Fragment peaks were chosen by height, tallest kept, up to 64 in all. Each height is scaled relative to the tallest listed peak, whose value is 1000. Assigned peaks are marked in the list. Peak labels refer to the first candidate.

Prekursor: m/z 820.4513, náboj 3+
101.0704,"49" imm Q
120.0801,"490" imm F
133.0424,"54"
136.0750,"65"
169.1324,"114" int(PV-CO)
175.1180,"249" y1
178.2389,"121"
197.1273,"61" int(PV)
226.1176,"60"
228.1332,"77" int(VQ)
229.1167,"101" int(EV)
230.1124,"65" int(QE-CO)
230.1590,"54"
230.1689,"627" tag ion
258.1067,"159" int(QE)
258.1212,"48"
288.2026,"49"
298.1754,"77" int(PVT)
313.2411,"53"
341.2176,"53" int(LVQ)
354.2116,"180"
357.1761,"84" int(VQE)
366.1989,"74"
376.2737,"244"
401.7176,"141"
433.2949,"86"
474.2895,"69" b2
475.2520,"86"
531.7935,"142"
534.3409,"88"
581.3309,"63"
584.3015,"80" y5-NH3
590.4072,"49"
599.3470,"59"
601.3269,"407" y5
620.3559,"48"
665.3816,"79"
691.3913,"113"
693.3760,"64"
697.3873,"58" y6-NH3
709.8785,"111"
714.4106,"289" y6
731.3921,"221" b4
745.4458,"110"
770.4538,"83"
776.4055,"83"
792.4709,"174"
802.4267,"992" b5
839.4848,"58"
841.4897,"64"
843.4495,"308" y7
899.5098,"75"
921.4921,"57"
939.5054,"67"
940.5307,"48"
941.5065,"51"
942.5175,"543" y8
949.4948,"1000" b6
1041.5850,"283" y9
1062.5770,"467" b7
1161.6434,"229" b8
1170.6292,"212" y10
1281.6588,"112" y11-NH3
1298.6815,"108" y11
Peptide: (+229.16)-IMQEAFLVQEVVELPVTER 0.99
Modified residues: a TMT 6/10/11-plex tag on the N-terminus; Explained intensity: 72%; Cleavages seen: 13 of 18; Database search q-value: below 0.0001; Source protein: Rab-GAP TBC domain-containing protein (TBC1D10A, A0ABI7YQQ4); Residues: 339-357; Order taken from the database: I1-M2, Q3-E4, P15-E18

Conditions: The material is from Felis catus. Sample conditions: material: kidney cortex. The digest was prepared with trypsin. Instrument = Orbitrap Fusion Lumos.